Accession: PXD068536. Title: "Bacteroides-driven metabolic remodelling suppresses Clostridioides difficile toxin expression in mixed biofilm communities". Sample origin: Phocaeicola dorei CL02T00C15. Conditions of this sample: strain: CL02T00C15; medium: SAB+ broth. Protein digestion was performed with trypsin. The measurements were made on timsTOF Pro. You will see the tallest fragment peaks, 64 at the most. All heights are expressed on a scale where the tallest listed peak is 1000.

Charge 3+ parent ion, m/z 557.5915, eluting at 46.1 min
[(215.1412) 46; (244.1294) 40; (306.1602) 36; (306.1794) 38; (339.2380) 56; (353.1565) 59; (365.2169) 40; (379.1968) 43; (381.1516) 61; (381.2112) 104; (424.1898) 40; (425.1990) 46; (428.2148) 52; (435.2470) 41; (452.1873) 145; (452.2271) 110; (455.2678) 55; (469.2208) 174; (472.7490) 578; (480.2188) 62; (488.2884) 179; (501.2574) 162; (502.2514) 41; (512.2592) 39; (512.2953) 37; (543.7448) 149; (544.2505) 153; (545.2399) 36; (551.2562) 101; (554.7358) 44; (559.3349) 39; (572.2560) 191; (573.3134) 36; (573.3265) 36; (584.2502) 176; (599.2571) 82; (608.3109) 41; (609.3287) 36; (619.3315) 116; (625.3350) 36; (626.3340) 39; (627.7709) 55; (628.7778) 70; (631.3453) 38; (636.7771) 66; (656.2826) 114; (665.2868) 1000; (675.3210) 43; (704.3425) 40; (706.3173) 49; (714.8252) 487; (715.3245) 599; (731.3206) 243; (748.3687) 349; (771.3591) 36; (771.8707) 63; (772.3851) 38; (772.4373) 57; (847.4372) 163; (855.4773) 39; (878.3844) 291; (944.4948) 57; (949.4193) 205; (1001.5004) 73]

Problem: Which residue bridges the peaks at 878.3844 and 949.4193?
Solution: Subtraction gives 71.0349, which matches the residue mass of alanine (A) (71.0371).

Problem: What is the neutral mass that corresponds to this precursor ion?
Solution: Result 1669.753 Da; calc: (m/z − 1.00728) × 3.

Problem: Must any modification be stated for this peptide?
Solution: Nope.

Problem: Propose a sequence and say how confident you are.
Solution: ELVGEGHAFFDYMR
Estimated probability: 99%

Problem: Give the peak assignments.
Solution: 215.1412 is a2 | 306.1602 is y2 | 381.1516 is GEGH internal | 381.2112 is b4-H2O | 469.2208 is y3 | 543.7448 is y8^2+ | 544.2505 is y8^2+ isotope | 572.2560 is y9^2+ | 584.2502 is y4 | 627.7709 is y10-H2O^2+ | 636.7771 is y10^2+ | 656.2826 is y11-H2O^2+ | 665.2868 is y11^2+ | 704.3425 is b7-H2O | 706.3173 is y12-NH3^2+ | 714.8252 is y12^2+ | 715.3245 is y12^2+ isotope | 731.3206 is y5 | 771.3591 is y13^2+ | 878.3844 is y6 | 949.4193 is y7

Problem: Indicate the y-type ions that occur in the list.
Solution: y2, y3, y4, y5, y6, y7, y8, y9, y10, y11, y12 and y13.